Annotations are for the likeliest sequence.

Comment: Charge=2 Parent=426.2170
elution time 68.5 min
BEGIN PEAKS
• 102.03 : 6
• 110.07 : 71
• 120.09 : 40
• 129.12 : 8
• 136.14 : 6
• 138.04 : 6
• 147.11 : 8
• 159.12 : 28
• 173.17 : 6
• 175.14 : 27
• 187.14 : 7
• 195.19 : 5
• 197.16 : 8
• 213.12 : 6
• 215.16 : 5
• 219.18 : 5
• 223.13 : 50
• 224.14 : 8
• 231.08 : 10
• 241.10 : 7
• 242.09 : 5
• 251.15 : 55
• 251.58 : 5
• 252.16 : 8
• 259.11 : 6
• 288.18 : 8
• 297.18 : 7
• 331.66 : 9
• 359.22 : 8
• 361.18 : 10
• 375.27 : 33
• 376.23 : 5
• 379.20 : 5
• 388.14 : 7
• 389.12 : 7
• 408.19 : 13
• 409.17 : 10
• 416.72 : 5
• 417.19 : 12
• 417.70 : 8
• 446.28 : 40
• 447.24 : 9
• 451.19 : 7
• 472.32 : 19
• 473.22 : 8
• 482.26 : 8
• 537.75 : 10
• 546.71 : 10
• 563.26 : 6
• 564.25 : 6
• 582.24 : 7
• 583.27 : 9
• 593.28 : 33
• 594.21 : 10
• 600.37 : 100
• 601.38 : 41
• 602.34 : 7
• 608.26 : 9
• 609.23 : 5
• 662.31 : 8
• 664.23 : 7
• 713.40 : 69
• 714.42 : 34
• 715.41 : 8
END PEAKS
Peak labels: 175.14 -> y(1)+ +R, 288.18 -> y(2)+ +I, 375.27 -> y(3)+ +S, 446.28 -> y(4)+ +A, 593.28 -> y(5)+ +F, 259.11 -> b(2)+ +EE, 564.25 -> b(5)+ +FAS, 241.10 -> b(2)-H2O+, 388.14 -> b(3)-H2O+, 102.03 -> a(1)+, 231.08 -> a(2)+, 417.19 -> parent-H2O++, 120.09 -> imm(F), 376.23 -> y(3)+ iso1, 447.24 -> y(4)+ iso1, 594.21 -> y(5)+ iso1
Best candidate: EEFASIR, probability 0.95
Mods: none
Calculated mass: 850.4185 Da
Backbone bonds with an ion: 5 of 6
From protein: Serine/threonine-protein kinase 31 (Stk31, Q99MW1)
Protein's organism: Mus musculus
Observed mass: 850.419 Da

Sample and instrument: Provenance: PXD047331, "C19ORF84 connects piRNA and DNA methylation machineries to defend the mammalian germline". The specimen is from Mus musculus. Digestion enzyme: trypsin. Which instrument and fragmentation? Orbitrap Fusion Lumos and HCD. Fragments were measured at unit resolution, so match them within 0.5 m/z.